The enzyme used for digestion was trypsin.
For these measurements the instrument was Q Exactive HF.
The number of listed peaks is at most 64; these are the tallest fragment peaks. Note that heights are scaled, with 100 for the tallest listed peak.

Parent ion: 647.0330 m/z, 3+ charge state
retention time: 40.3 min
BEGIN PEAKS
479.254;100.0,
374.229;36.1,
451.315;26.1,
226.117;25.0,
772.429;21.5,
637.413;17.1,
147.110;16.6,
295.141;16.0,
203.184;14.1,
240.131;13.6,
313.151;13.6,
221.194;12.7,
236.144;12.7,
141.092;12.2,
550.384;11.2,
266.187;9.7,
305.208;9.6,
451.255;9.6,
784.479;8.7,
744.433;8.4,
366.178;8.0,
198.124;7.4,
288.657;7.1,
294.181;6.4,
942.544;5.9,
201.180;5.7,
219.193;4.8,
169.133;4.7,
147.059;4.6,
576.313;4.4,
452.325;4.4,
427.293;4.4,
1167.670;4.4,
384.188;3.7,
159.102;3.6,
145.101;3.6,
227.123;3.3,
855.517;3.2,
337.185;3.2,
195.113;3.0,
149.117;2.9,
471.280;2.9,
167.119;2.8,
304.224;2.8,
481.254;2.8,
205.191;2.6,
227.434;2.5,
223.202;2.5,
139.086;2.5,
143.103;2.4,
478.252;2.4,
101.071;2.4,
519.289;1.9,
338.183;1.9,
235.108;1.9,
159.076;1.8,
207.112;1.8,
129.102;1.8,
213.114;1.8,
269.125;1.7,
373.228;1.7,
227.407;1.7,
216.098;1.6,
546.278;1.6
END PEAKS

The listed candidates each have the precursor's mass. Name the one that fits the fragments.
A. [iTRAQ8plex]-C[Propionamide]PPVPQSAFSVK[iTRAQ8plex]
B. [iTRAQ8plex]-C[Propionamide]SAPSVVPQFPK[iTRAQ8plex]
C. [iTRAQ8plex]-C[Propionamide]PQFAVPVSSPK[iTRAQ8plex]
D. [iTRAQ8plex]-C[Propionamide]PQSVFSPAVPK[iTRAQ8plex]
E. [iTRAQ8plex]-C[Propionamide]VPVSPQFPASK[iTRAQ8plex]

Answer: A

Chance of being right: 90%
Peak annotations: 101.071 [Imm-Q], 294.181 [int PPV], 295.141 [int PQS-H2O], 305.208 [cleaved tag], 313.151 [int PQS], 384.188 [int PQSA], 451.255 [a1], 451.315 [y1], 479.254 [b1], 519.289 [int PPVPQ], 550.384 [y2], 576.313 [b2], 637.413 [y3], 744.433 [a4], 772.429 [b4], 784.479 [y4], 855.517 [y5], 942.544 [y6], 1167.670 [y8]